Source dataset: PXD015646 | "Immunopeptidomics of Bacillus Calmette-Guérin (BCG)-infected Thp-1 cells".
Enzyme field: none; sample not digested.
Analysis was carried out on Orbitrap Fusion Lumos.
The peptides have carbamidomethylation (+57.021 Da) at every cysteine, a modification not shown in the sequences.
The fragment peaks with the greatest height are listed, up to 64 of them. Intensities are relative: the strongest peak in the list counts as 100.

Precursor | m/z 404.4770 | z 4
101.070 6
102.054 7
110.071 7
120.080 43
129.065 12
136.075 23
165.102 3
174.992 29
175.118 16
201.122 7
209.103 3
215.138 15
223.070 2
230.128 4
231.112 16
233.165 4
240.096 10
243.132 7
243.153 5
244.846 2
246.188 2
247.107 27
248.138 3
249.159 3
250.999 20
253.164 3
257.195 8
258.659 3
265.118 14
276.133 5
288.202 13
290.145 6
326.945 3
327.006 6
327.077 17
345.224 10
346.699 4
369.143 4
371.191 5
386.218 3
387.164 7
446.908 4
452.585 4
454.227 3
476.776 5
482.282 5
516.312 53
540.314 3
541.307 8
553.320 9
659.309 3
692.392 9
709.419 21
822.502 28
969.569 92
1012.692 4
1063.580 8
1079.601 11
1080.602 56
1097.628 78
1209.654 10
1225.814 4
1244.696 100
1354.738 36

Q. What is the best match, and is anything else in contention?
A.
1) LEQFQFIRAHAVR (prob. 99%)

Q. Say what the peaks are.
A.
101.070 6 immonium Q
102.054 7 immonium E
110.071 7 immonium H
120.080 43 immonium F
129.065 12 ?
136.075 23 ?
165.102 3 ?
174.992 29 ?
175.118 16 y1
201.122 7 ?
209.103 3 internal-AH
215.138 15 a2
223.070 2 ?
230.128 4 ?
231.112 16 ?
233.165 4 ?
240.096 10 ?
243.132 7 b2
243.153 5 ?
244.846 2 ?
246.188 2 ?
247.107 27 ?
248.138 3 internal-QF-CO
249.159 3 ?
250.999 20 ?
253.164 3 ?
257.195 8 ?
258.659 3 ?
265.118 14 ?
276.133 5 internal-QF
288.202 13 ?
290.145 6 ?
326.945 3 ?
327.006 6 ?
327.077 17 ?
345.224 10 y3
346.699 4 y6-NH3^2
369.143 4 ?
371.191 5 b3
386.218 3 ?
387.164 7 ?
446.908 4 ?
452.585 4 ?
454.227 3 ?
476.776 5 y8-NH3^2
482.282 5 y4
516.312 53 ?
540.314 3 ?
541.307 8 ?
553.320 9 y5
659.309 3 ?
692.392 9 y6-NH3
709.419 21 y6
822.502 28 y7
969.569 92 y8
1012.692 4 ?
1063.580 8 ?
1079.601 11 ?
1080.602 56 y9-NH3
1097.628 78 y9
1209.654 10 ?
1225.814 4 ?
1244.696 100 y10
1354.738 36 ?